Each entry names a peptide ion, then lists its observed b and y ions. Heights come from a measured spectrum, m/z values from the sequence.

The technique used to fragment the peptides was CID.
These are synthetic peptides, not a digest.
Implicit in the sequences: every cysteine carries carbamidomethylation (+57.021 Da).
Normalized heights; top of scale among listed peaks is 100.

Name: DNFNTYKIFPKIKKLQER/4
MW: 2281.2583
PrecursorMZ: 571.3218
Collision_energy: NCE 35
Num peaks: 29
230.077 4 b2
337.203 2 y5++
380.580 5 y9+++
429.603 6 y10+++
432.220 2 y3
457.793 3 y7++
467.298 3 y11+++
509.996 4 y12+++
521.840 4 y8++
537.296 1 b13+++
545.304 10 y4
564.350 2 y13+++
592.236 1 b5
598.033 9 y14+++
636.047 24 y15+++
643.901 6 y10++
673.399 5 y5
684.851 2 b11++
685.070 100 y16+++
700.443 8 y11++
703.389 2 b17+++
723.084 6 y17+++
755.299 1 b6
764.490 1 y12++
801.494 2 y6
805.440 1 b13++
846.022 1 y13++
914.578 2 y7
996.479 1 b8

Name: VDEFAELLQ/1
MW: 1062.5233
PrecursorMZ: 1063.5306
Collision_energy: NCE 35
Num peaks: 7
502.287 1 y4
573.324 1 y5
691.293 7 b6
720.393 1 y6
804.377 43 b7
849.435 1 y7
917.461 100 b8

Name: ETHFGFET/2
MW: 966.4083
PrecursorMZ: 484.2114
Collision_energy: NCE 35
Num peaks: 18
231.098 25 b2
249.108 11 y2
258.116 6 b4++
286.627 7 b5++
360.161 6 b6++
368.156 10 b3
369.166 5 y6++
396.177 4 y3
419.690 3 y7++
424.682 80 b7++
453.198 15 y4
515.225 5 b4
572.246 4 b5
600.266 6 y5
719.315 26 b6
737.325 6 y6
838.373 2 y7
848.357 100 b7

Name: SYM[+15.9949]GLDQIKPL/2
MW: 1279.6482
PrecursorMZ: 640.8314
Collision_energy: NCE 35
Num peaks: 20
229.155 66 y2
251.103 1 b2
357.250 37 y3
398.138 2 b3
455.159 1 b4
470.334 6 y4
515.784 23 y9++
526.758 2 b9++
568.244 8 b5
575.284 5 b10++
597.315 2 y10++
598.392 7 y5
683.271 7 b6
713.419 17 y6
811.329 6 b7
826.503 2 y7
883.525 17 y8
924.413 69 b8
1030.560 7 y9
1052.508 100 b9

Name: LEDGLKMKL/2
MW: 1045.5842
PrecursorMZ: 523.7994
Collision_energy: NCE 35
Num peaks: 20
243.134 27 b2
260.197 18 y2
316.712 1 y5++
345.223 2 y6++
358.161 7 b3
391.237 6 y3
394.205 11 b7++
402.736 30 y7++
415.182 2 b4
458.252 100 b8++
467.257 43 y8++
519.332 2 y4
528.266 2 b5
632.416 2 y5
656.361 4 b6
689.438 12 y6
787.402 17 b7
804.465 45 y7
915.497 16 b8
933.507 6 y8

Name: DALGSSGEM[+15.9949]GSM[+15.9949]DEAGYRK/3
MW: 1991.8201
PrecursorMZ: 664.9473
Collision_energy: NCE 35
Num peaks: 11
300.155 4 b3
357.177 2 b4
444.209 1 b5
565.251 2 y10++
703.290 2 y12++
731.800 12 y13++
775.317 17 y14++
818.833 18 y15++
838.405 10 y7
847.343 100 y16++
903.885 18 y17++

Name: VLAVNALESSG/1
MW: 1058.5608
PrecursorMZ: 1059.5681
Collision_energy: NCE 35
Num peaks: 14
379.146 2 y4
383.265 2 b4
492.230 2 y5
497.308 8 b5
563.267 6 y6
568.345 31 b6
677.310 23 y7
681.429 46 b7
776.378 14 y8
810.472 100 b8
847.416 14 y9
897.504 64 b9
960.500 1 y10
984.536 82 b10

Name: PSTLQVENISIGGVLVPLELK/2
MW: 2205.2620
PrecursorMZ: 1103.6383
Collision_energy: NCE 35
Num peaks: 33
389.239 2 y3
399.224 1 b4
502.324 1 y4
527.282 5 b5
599.376 100 y5
626.351 7 b6
698.445 17 y6
755.393 6 b7
811.529 15 y7
869.436 7 b8
904.530 2 y17++
910.597 5 y8
967.619 16 y9
982.520 35 b9
1011.596 2 y19++
1024.640 58 y10
1055.112 2 y20++
1069.552 6 b10
1137.724 11 y11
1182.636 8 b11
1224.756 56 y12
1239.658 5 b12
1296.679 3 b13
1337.840 9 y13
1395.748 9 b14
1451.883 12 y14
1508.832 11 b15
1580.926 16 y15
1607.900 46 b16
1679.994 7 y16
1808.053 2 y17
1818.037 2 b18
1947.080 2 b19